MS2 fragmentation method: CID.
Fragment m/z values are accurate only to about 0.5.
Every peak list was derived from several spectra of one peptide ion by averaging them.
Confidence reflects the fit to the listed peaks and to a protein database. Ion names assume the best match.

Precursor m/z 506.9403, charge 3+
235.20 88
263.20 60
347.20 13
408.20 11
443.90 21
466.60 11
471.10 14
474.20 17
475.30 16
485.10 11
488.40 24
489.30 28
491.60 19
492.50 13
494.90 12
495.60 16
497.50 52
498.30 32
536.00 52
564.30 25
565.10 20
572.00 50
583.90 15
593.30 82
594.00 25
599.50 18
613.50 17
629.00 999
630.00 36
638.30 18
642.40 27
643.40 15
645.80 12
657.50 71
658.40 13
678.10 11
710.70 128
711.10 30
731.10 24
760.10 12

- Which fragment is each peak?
  443.90 y7++ | 536.00 y9++ +AL | 593.30 y10++ +D | 629.00 y11++ +A | 710.70 y12++ +Y | 263.20 b2 +VY | 235.20 a2

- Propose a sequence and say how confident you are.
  {"VYADALAHIYNLR": "near certain, 99%"}

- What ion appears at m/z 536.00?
  The peak at m/z 536.00 belongs to y9++, i.e. the last 9 residues (ALAHIYNLR), charge 2+.

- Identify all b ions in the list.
  b2.